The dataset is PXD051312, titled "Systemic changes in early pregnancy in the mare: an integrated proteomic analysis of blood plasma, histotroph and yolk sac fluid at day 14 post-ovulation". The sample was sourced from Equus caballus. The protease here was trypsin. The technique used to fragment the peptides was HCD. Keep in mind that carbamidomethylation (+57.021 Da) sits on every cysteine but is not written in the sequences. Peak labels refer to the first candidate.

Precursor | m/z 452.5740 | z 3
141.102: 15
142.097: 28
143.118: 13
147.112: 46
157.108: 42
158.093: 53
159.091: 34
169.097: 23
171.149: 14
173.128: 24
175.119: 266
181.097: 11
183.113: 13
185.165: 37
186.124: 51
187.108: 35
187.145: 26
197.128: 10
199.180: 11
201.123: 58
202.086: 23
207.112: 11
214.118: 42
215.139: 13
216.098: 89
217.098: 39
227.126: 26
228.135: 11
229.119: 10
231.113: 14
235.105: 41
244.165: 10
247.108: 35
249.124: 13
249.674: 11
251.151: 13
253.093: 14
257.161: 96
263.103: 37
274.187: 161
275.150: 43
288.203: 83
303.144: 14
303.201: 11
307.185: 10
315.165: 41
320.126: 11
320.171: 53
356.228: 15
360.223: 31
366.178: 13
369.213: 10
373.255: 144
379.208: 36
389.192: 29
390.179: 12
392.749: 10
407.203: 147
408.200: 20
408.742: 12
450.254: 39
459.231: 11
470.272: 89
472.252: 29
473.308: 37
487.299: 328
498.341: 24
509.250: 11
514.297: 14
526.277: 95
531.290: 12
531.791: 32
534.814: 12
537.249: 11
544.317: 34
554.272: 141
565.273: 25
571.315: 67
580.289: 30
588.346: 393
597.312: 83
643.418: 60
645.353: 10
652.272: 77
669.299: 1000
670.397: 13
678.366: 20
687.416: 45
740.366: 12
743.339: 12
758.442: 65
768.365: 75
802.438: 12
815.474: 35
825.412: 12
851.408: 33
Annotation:
175.12  y1
274.19  y2
373.26  y3
487.30  y4
588.35  y5
687.42  y6
802.44  y7
320.17  b2
407.20  b3
554.27  b4
669.30  b5
768.37  b6
157.11  y1-H2O
158.09  y1-NH3
257.16  y2-NH3
356.23  y3-NH3
470.27  y4-NH3
571.32  y5-NH3
303.14  b2-NH3
389.19  b3-H2O
390.18  b3-NH3
537.25  b4-NH3
652.27  b5-NH3
851.41  b7-H2O
379.21  a3
526.28  a4
173.13  internal VT-CO
183.11  internal VT-H2O
186.12  internal NV-CO
201.12  internal VT
207.11  internal SF-CO
214.12  internal NV
216.10  internal TN
217.10  internal SF-H2O
235.11  internal SF
263.10  internal FD
315.17  internal VTN
Sequence: RYSFDVTNVVR (secure, 99%)
PTMs: none; Molecular formula: C60H94N18O18; Theoretical neutral mass: 1354.6993 Da; Explained intensity: 74%; Bond coverage: 9 of 10; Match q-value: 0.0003; Protein: Beta-mannosidase (MANBA, A0A9L0TSA5); Taxon: Equus caballus